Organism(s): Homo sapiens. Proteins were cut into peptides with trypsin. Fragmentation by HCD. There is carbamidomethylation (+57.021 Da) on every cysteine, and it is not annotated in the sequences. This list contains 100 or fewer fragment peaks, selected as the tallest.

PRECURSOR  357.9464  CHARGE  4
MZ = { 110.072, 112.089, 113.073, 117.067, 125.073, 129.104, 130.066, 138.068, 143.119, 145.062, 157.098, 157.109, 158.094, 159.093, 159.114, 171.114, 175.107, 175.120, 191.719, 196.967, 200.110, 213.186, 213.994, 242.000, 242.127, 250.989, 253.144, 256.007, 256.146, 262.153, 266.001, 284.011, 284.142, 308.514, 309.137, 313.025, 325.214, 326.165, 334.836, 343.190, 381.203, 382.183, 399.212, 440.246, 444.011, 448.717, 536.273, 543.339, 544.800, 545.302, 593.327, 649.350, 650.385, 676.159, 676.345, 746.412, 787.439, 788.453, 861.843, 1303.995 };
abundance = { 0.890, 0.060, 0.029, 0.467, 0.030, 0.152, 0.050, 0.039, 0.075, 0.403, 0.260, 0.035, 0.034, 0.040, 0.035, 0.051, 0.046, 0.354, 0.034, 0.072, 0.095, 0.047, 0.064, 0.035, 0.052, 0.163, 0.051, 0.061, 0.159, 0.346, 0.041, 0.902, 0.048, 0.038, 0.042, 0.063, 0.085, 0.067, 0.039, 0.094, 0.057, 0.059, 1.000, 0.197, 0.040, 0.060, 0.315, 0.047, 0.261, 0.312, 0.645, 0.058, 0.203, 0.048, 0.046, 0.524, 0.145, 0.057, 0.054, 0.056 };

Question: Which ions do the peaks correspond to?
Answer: 175.120 is y1 +R, 262.153 is y2 +S, 399.212 is y3 +H, 200.110 is y3^2, 536.273 is y4 +H, 746.412 is y6 +PL, 544.800 is y8^2 +WR, 593.327 is y9^2 +P, 157.098 is b2 +VG, 157.109 is y1-H2O, 158.094 is y1-NH3, 381.203 is y3-H2O, 382.183 is y3-NH3, 129.104 is a2, 117.067 is internal-GS-CO, 145.062 is internal-GS, 256.146 is internal-PW-CO, 284.142 is internal-PW, 343.190 is internal-WR, 440.246 is internal-PWR, 650.385 is internal-PWRPL, 787.439 is internal-PWRPLH, 110.072 is imm. H, 112.089 is imm. R-NH3, 159.093 is imm. W, 545.302 is y8^2 M+1

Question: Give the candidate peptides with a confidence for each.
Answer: VGSPWRPLHHSR, probability 99%

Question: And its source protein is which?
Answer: Centriolar satellite-associated tubulin polyglutamylase complex regulator 1 (CSTPP1, Q9H6J7), residues 302 to 313.

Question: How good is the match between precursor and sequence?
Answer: The m/z should be 357.9456 in theory, so the error is +2.1 ppm.

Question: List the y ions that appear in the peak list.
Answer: y1, y2, y3, y4, y6, y8 and y9.

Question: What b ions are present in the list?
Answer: b2.